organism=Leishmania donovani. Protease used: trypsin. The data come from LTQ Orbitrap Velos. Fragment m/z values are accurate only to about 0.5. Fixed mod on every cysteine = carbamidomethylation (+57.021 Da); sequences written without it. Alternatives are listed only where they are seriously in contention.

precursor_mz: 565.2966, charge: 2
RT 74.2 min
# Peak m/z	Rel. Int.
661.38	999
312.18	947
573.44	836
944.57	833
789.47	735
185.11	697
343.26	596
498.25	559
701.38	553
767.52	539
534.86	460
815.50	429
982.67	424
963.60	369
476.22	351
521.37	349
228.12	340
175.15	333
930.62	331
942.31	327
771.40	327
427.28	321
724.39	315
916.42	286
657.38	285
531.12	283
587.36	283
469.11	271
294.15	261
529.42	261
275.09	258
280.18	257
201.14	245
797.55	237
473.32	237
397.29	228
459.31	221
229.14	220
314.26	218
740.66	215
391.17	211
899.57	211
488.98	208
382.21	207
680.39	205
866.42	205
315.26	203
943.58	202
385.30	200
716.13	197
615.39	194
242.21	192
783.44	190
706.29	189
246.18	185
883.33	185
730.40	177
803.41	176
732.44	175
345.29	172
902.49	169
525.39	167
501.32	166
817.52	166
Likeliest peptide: GGLLQYADHR
Assignment confidence: 99%
Formula: C49H76N16O15 | Intensity explained: 23% | Cleavages seen: 7 of 9 | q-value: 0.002 | Measured neutral mass: 1128.579 Da | Order not fixed by the main ion series: G1-L3
Assigned peaks:
175.15,y1
312.18,y2
427.28,y3
498.25,y4
661.38,y5
789.47,y6
902.49,y7
228.12,b3
294.15,y2-H2O
615.39,b6-NH3